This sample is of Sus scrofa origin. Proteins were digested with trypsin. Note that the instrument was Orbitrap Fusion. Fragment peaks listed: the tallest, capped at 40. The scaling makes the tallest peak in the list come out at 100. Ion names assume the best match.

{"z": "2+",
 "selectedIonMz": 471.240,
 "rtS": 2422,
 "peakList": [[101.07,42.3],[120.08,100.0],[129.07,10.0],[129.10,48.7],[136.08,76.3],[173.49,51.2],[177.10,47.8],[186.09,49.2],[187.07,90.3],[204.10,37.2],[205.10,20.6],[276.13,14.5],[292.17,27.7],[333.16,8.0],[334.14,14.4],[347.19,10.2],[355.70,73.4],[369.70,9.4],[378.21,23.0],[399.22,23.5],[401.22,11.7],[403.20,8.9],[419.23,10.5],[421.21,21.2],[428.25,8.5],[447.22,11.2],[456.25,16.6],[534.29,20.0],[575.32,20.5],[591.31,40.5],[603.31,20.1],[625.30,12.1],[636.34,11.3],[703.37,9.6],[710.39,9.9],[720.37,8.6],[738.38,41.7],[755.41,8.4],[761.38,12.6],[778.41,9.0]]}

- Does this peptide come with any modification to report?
  No reportable modification.

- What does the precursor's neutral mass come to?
  Multiplying (m/z − 1.00728) by 2 gives a neutral mass of 940.465 Da.

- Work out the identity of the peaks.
  204.10 is y2; 778.41 is y7; 292.17 is b2; 421.21 is b3; 534.29 is b4; 591.31 is b5; 738.38 is b6; 369.70 is b6²⁺; 186.09 is y2-H2O; 187.07 is y2-NH3; 333.16 is y3-H2O; 334.14 is y3-NH3; 761.38 is y7-NH3; 403.20 is b3-H2O; 720.37 is b6-H2O; 710.39 is a6; 177.10 is internal GF-CO; 205.10 is internal GF; 276.13 is internal FQ; 428.25 is internal KELG; 447.22 is internal ELGF; 101.07 is imm. Q; 120.08 is imm. F; 136.08 is imm. Y

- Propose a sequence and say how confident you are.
  YKELGFQG
Confidence: firm
Other contenders: n/a

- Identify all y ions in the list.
  y2 and y7.